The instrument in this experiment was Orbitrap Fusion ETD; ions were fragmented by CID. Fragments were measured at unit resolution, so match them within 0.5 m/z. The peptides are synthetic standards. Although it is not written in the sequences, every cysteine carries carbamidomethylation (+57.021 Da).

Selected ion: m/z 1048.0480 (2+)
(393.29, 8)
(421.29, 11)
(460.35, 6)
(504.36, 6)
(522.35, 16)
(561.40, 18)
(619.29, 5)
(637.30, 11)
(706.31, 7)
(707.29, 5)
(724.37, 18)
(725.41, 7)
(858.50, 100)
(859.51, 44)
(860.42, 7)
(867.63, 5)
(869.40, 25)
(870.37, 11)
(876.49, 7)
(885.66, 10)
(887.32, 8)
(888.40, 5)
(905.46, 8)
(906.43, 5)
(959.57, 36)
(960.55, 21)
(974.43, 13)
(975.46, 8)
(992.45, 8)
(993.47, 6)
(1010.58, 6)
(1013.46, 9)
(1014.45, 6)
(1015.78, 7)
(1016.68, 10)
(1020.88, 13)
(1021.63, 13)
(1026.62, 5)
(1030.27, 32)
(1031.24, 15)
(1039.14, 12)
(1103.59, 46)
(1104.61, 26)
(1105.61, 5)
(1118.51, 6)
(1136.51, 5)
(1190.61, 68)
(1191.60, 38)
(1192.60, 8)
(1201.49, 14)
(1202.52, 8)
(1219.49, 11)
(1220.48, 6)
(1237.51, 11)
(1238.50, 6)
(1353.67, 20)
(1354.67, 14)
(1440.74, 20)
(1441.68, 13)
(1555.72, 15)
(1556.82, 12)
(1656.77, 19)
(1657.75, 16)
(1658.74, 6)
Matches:
1. EPVITDSYSGSTPSITSLIK (0.99)
Mods: none; Error: +3.9 ppm; Matched intensity: 75%; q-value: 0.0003; Observed mass: 2094.081 Da; Order not shown by the fragments: E1-V3, G10-S11, P13-I15, S17-K20
Fragment annotation:
(393.29, 8) [n/a]
(421.29, 11) [b4-H2O]
(460.35, 6) [y4]
(504.36, 6) [n/a]
(522.35, 16) [b5-H2O]
(561.40, 18) [y5]
(619.29, 5) [n/a]
(637.30, 11) [b6-H2O]
(706.31, 7) [n/a]
(707.29, 5) [n/a]
(724.37, 18) [b7-H2O]
(725.41, 7) [b7-H2O isotope]
(858.50, 100) [y8]
(859.51, 44) [y8 isotope]
(860.42, 7) [n/a]
(867.63, 5) [n/a]
(869.40, 25) [n/a]
(870.37, 11) [n/a]
(876.49, 7) [y17-H2O 2+]
(885.66, 10) [y17 2+]
(887.32, 8) [b8-H2O]
(888.40, 5) [n/a]
(905.46, 8) [b8]
(906.43, 5) [b8 isotope]
(959.57, 36) [y9]
(960.55, 21) [y9 isotope]
(974.43, 13) [b9-H2O]
(975.46, 8) [b9-H2O isotope]
(992.45, 8) [b9]
(993.47, 6) [b9 isotope]
(1010.58, 6) [n/a]
(1013.46, 9) [n/a]
(1014.45, 6) [n/a]
(1015.78, 7) [n/a]
(1016.68, 10) [n/a]
(1020.88, 13) [n/a]
(1021.63, 13) [n/a]
(1026.62, 5) [n/a]
(1030.27, 32) [n/a]
(1031.24, 15) [n/a]
(1039.14, 12) [parent-H2O 2+]
(1103.59, 46) [y11]
(1104.61, 26) [y11 isotope]
(1105.61, 5) [n/a]
(1118.51, 6) [b11-H2O]
(1136.51, 5) [b11]
(1190.61, 68) [y12]
(1191.60, 38) [y12 isotope]
(1192.60, 8) [n/a]
(1201.49, 14) [n/a]
(1202.52, 8) [n/a]
(1219.49, 11) [b12-H2O]
(1220.48, 6) [b12-H2O isotope]
(1237.51, 11) [b12]
(1238.50, 6) [b12 isotope]
(1353.67, 20) [y13]
(1354.67, 14) [y13 isotope]
(1440.74, 20) [y14]
(1441.68, 13) [y14 isotope]
(1555.72, 15) [y15]
(1556.82, 12) [y15 isotope]
(1656.77, 19) [y16]
(1657.75, 16) [y16 isotope]
(1658.74, 6) [n/a]